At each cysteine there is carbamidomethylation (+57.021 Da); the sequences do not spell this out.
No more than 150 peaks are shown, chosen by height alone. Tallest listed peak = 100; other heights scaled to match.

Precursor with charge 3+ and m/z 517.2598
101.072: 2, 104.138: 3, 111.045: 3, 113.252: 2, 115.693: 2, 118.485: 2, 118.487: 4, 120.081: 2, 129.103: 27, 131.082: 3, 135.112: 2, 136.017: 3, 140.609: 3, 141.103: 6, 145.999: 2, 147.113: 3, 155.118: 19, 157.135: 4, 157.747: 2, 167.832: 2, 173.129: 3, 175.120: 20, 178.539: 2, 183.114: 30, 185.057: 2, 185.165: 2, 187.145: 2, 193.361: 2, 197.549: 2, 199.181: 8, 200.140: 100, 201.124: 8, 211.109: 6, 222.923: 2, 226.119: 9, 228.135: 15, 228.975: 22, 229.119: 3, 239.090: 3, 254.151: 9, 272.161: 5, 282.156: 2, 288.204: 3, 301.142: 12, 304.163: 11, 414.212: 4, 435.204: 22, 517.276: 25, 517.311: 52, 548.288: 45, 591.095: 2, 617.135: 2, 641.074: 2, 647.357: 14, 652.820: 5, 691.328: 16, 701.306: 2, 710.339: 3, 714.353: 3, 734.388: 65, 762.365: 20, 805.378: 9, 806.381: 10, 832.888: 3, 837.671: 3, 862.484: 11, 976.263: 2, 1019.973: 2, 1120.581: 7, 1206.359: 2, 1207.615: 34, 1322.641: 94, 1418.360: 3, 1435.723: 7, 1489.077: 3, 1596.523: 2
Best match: NLDSSGNKSVLMER [high]
Mods: none
Error: +0.6 ppm
Matched intensity: 55%
Bond coverage: 11 of 13
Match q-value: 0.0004
Protein's organism: Mus musculus
Precursor neutral mass: 1548.758 Da
Order not shown by the fragments: S5-N7
Identified fragments: 175.120 y1 | 200.140 a2 | 201.124 int LD-CO | 211.109 b2-NH3 | 228.135 b2 | 229.119 int LD | 304.163 y2 | 435.204 y3 | 548.288 y4 | 647.357 y5 | 652.820 y12-H2O++ | 734.388 y6 | 862.484 y7 | 1120.581 y10 | 1207.615 y11 | 1322.641 y12 | 1435.723 y13

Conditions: Species sampled: Mus musculus. Enzyme used for proteolysis: trypsin. The data come from Q Exactive HF. The software merged each recognised isotope cluster into one peak at charge 1.